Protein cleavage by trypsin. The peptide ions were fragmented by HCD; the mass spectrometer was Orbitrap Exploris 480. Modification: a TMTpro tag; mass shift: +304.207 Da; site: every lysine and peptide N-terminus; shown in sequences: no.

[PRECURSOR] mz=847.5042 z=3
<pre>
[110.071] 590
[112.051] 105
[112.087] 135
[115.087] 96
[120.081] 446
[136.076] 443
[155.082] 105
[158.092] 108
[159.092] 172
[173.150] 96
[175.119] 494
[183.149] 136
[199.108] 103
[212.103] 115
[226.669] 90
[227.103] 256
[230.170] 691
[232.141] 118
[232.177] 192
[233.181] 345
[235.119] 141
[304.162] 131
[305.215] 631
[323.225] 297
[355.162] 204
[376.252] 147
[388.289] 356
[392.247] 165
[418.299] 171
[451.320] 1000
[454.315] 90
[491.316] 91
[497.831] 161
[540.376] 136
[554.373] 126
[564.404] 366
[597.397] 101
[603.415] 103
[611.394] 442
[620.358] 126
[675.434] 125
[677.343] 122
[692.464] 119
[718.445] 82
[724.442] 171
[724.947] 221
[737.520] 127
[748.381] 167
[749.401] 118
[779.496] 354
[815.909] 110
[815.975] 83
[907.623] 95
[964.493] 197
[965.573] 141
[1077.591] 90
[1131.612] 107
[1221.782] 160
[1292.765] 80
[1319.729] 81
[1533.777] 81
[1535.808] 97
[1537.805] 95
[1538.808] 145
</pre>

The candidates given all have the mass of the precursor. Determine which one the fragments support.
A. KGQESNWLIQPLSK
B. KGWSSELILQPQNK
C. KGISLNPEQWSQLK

C
Ion types: b and y; matched: 2 for A, 2 for B and 14 for C.

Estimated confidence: near certain
Marked peaks: y(1) 451.320; y(2) 564.404; y(3) 692.464; y(4) 779.496; y(5) 965.573; y(8) 1319.729; b(1) 737.520; b(3) 907.623; b(3)^2+ 454.315; b(4)^2+ 497.831; b(5)^2+ 554.373; b(6) 1221.782; b(6)^2+ 611.394; b(8)^2+ 724.442; y(3)-NH3 675.434; int(PEQ) 355.162; W immonium 159.092; cleaved tag 305.215; b(8)^2+ iso1 724.947